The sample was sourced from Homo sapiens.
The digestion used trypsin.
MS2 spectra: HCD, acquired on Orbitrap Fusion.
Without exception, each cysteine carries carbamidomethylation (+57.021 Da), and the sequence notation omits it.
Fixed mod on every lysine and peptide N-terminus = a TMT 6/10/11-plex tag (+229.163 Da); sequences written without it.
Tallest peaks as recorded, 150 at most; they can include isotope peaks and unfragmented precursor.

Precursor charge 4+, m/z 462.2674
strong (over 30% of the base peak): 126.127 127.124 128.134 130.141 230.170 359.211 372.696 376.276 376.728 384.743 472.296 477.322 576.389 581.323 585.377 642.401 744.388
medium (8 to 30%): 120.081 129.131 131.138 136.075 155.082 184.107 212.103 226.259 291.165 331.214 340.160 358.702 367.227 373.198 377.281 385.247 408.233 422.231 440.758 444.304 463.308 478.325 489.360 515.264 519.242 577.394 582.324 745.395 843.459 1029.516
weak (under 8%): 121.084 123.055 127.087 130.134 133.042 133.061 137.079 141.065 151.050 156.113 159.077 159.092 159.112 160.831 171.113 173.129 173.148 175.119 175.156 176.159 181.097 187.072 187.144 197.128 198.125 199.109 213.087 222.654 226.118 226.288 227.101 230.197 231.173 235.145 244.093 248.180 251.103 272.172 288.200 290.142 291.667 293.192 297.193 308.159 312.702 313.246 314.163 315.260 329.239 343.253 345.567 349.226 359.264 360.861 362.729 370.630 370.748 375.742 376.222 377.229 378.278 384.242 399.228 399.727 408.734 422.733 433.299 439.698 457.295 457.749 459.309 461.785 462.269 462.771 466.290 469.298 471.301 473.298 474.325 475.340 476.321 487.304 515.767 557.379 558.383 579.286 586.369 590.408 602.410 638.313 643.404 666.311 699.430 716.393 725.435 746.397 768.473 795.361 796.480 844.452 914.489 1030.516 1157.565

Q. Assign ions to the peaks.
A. y1 +K 376.276; y2 +T 477.322; y3 +V 576.389; b1 +H 367.227; b2 +V 466.290; b3 +D 581.323; b3^2 291.165; b4 +Y 744.388; b4^2 372.696; b5 +V 843.459; b5^2 422.231; b6 +A 914.489; b6^2 457.749; b7 +D 1029.516; b7^2 515.264; b8 +Q 1157.565; b8^2 579.286; y2-18 459.309; y3-18 558.383; a4 716.393; p^4 462.269; immonium Y 136.075; whole tag 230.170; tag reporter 126.127; tag reporter 127.124; tag reporter 128.134; tag reporter 129.131; tag reporter 130.134; tag reporter 130.141; tag reporter 131.138; immonium Y M+1 137.079; whole tag M+1 231.173; b3^2 M+1 291.667; b4^2 M+1 373.198; y1 M+1 377.281; b5^2 M+1 422.733; y2 M+1 478.325; b7^2 M+1 515.767; y3 M+1 577.394; b3 M+1 582.324; b4 M+1 745.395; b4 M+2 746.397; b7 M+1 1030.516

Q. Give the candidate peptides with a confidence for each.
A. HVDYVADQIVTK (confidence 0.99)

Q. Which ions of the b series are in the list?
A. b1, b2, b3, b4, b5, b6, b7 and b8.

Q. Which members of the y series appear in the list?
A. y1, y2 and y3.